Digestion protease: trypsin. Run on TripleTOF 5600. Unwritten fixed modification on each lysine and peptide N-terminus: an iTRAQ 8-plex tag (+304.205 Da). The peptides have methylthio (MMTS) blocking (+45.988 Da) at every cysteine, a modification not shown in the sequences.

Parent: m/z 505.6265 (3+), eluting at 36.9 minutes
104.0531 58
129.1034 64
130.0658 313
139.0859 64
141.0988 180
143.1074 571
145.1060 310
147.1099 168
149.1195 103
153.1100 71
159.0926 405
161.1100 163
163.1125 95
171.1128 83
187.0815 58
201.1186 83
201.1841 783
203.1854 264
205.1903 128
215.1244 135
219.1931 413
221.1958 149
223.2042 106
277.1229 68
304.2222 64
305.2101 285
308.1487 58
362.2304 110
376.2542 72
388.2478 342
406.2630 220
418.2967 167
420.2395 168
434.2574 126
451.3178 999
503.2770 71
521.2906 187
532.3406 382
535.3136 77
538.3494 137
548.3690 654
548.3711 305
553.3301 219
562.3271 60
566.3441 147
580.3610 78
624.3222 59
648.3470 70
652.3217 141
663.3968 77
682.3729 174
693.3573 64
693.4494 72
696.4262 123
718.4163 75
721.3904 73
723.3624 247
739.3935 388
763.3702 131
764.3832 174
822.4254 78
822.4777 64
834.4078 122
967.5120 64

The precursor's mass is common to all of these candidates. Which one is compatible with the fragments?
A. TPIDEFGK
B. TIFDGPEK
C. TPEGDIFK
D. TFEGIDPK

The answer is D.

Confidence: almost certain, 99%
Peak identities:
451.3178  y1
739.3935  b4
548.3711  y2
406.2630  b1
553.3301  b2
682.3729  b3
663.3968  y3
535.3136  b2-H2O
721.3904  b4-H2O
967.5120  b6